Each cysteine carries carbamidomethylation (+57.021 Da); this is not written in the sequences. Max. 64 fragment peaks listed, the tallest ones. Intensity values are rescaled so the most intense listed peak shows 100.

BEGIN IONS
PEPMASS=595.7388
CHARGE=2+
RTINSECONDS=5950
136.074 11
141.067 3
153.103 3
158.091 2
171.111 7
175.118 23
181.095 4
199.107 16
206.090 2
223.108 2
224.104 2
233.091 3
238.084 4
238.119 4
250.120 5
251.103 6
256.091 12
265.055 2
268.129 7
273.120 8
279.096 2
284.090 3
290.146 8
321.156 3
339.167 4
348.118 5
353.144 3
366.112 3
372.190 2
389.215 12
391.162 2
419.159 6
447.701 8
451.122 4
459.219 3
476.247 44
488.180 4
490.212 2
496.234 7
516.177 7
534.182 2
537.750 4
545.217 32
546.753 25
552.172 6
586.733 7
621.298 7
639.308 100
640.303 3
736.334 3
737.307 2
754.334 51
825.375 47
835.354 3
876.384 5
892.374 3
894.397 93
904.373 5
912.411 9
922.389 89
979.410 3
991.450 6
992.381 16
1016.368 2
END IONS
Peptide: TPS[Phospho]ADYSVDR (high)
Theoretical neutral mass: 1189.4652 Da; Mass error: -1.8 ppm; Explained intensity: 75%; Observed mass: 1189.463 Da
Fragment matches: 136.07: Imm-Y | 158.09: y1-NH3 | 171.11: a2 | 175.12: y1 | 181.10: b2-H2O | 199.11: b2 | 223.11: YS-CO internal | 233.09: YS-H2O internal | 251.10: YS internal | 268.13: b3-H3PO4 | 273.12: y2-NH3 | 279.10: DY internal | 290.15: y2 | 339.17: b4-H3PO4 | 366.11: b3 | 372.19: y3-NH3 | 389.22: y3 | 447.70: y8-H3PO4++ | 451.12: PS[Phospho]AD internal | 459.22: y4-NH3 | 476.25: y4 | 488.18: y8-NH3++ | 496.23: y9-H3PO4++ | 545.22: y9++ | 546.75: prec-H3PO4++ | 552.17: b5 | 586.73: prec-H2O++ | 621.30: y5-H2O | 639.31: y5 | 736.33: y6-H2O | 737.31: y6-NH3 | 754.33: y6 | 825.38: y7 | 894.40: y8-H3PO4 | 991.45: y9-H3PO4 | 992.38: y8 | 1016.37: b9

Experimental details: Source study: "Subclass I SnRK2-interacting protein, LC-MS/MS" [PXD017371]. The biological material was derived from Arabidopsis thaliana. Co-IP with anti-GFP MicroBeads, in-gel Trypsin/Lys-C digestion, GL-Tip SDB/GC desalting; nanoLC (C18 monolithic column) with TripleTOF 5600, top 20 data-dependent MS/MS. Experimental condition: material: seedlings, GFP immunoprecipitate; extract: anti-GFP co-immunoprecipitation. Enzyme used for proteolysis: trypsin. The data come from TripleTOF 5600.